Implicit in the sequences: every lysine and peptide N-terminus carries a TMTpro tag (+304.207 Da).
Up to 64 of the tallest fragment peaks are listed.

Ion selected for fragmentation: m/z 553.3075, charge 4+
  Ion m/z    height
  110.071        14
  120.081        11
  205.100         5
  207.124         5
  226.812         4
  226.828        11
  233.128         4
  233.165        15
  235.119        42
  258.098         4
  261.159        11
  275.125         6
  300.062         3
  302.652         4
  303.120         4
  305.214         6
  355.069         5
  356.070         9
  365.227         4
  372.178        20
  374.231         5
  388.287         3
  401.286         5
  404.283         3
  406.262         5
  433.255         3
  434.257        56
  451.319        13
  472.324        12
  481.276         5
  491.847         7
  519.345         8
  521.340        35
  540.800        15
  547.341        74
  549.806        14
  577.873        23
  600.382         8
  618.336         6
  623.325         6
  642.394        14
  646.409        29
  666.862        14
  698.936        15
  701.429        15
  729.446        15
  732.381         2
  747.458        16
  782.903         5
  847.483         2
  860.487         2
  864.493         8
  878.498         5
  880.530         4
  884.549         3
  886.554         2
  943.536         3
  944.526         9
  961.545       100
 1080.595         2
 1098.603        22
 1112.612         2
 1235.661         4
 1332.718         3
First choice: ELVTMPHHPYTQALIR 0.99
Modified residues: only the fixed ones; Theoretical neutral mass: 2209.2002 Da; Backbone bonds with an ion: 13 of 15; Order taken from the database: L14-R16
Ions assigned:
y8	961.545
b2	547.341
b1	434.257
int(PH)	235.119
b3	646.409
y9	1098.603
int(PHH)	372.178
b4	747.458
y6	701.429
y9-H2O++	540.800
b4-H2O	729.446
y9++	549.806
imm H	110.071
y11++	666.862
y4	472.324
y8-NH3	944.526
y7	864.493
y5	600.382
a2	519.345
int(HH)	275.125
y10++	618.336
cleaved tag	305.214
y8++	481.276
y13++	782.903
int(PH-CO)	207.124
y3	401.286
b5	878.498
a1	406.262
y10	1235.661
y8-H2O	943.536
y11	1332.718
y12++	732.381
b5-H2O	860.487
b7	1112.612
y9-H2O	1080.595

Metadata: The digesting enzyme was trypsin. Measurements were performed with Orbitrap Fusion Lumos as the instrument.